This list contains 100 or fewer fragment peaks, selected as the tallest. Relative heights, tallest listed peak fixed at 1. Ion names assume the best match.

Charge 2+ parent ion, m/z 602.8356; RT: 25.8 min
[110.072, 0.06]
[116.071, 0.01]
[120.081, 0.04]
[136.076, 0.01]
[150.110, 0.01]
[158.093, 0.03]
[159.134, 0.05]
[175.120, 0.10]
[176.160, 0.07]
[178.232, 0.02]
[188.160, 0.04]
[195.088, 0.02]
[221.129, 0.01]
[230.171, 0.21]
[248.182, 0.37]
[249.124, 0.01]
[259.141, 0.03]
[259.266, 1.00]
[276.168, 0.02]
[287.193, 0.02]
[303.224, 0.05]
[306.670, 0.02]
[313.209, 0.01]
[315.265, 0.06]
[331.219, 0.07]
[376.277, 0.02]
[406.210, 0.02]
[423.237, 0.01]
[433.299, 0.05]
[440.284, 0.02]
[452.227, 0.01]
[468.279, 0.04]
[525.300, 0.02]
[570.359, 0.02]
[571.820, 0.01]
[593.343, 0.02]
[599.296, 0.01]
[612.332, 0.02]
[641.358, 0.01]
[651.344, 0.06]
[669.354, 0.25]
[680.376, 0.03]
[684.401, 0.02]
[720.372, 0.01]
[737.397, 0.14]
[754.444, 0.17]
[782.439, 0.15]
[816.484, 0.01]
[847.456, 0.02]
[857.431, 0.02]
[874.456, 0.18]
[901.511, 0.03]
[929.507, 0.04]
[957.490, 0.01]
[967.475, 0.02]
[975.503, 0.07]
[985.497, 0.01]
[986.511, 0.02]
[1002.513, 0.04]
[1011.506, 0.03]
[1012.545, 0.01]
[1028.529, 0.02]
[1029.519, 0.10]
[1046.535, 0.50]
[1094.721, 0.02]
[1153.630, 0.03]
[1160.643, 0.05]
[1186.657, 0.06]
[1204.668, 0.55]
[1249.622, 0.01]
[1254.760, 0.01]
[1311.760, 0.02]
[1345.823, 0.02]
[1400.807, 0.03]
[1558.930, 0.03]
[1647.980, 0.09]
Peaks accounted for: 175.120 (y1 +R), 276.168 (y2 +T), 423.237 (y3 +F), 593.343 (y5 +GL), 680.376 (y6 +S), 737.397 (y7 +G), 874.456 (y8 +H), 331.219 (b1 +(+229.16)-T), 468.279 (b2 +H), 525.300 (b3 +G), 612.332 (b4 +S), 306.670 (b4++), 669.354 (b5 +G), 782.439 (b6 +L), 929.507 (b7 +F), 158.093 (y1-NH3), 259.141 (y2-NH3), 406.210 (y3-NH3), 720.372 (y7-NH3), 857.431 (y8-NH3), 651.344 (b5-H2O), 1012.545 (b8-H2O), 303.224 (a1), 440.284 (a2), 641.358 (a5), 754.444 (a6), 901.511 (a7), 1204.668 (precursor), 110.072 (imm. H), 120.081 (imm. F), 230.171 (whole tag)
Best hit: (+229.16)-THGSGLFTR
Match confidence: 0.99
PTMs: a TMT 6/10/11-plex tag on the N-terminus
Chemical formula: C50[13C]4H86N15[15N]O15
Bond coverage: 8 of 8
Protein match: Polyribonucleotide nucleotidyltransferase (pnp, P50849)
Taxon: Bacillus subtilis
Neutral mass: 1203.657 Da
Residues the ladder does not order: none

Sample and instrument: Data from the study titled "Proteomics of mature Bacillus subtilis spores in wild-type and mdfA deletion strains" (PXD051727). Sample species: Bacillus subtilis PY79. Experimental condition: strain: PY79; material: mature spores; extract: high pH reversed-phase peptide fraction; fraction: 8. Digestion of the proteins employed trypsin. Source instrument: Orbitrap Fusion.